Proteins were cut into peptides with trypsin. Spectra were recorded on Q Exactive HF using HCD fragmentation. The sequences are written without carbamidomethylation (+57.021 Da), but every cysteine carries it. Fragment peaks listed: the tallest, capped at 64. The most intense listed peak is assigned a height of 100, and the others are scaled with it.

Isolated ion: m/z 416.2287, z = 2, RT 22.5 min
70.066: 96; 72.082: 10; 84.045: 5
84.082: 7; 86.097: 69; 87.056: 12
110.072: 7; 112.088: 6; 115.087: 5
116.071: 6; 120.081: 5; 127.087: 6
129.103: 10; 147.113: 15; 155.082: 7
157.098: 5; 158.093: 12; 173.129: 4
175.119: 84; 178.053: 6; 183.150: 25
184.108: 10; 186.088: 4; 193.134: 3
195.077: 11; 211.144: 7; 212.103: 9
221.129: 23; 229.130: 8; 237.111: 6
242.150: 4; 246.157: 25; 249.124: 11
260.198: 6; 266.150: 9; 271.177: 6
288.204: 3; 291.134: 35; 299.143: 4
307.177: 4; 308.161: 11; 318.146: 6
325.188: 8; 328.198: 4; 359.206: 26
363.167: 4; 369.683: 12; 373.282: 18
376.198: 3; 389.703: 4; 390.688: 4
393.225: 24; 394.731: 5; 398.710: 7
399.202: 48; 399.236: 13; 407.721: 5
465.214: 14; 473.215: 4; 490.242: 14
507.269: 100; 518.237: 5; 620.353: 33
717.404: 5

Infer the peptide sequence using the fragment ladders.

With a charge of 2+, the precursor at m/z 416.2287 amounts to 830.443 Da as a neutral molecule.

y series (read from the C-terminus; start 19.018, water plus a proton):
y1 175.119: +156.101 = R
y2 246.157: +71.038 = A
y3 393.225: +147.068 = F
y4 507.269: +114.044 = N
y5 620.353: +113.084 = L/I
y6 717.404: +97.051 = P
Last y ion to whole peptide (MH+): 114.05 = N

b ladder, read from the N-terminal end, beginning with a proton (1.007):
b2 212.103: +211.096 = a gap that could be N + P
b3 325.188: +113.085 = L/I

matched_peptide = NPLNFAR; calculated_mass = 830.440 Da. Telling L from I takes more than these masses.

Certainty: very strong
Ions assigned: 70.066: P immonium, 86.097: L/I immonium, 87.056: a(1), 112.088: R-NH3 immonium, 120.081: F immonium, 158.093: y(1)-NH3, 175.119: y(1), 183.150: internal PL-CO, 184.108: a(2), 195.077: b(2)-NH3, 211.144: internal PL, 212.103: b(2), 229.130: y(2)-NH3, 246.157: y(2), 307.177: b(3)-H2O, 308.161: b(3)-NH3, 325.188: b(3), 359.206: y(6)²⁺, 376.198: y(3)-NH3, 393.225: y(3), 490.242: y(4)-NH3, 507.269: y(4), 620.353: y(5), 717.404: y(6)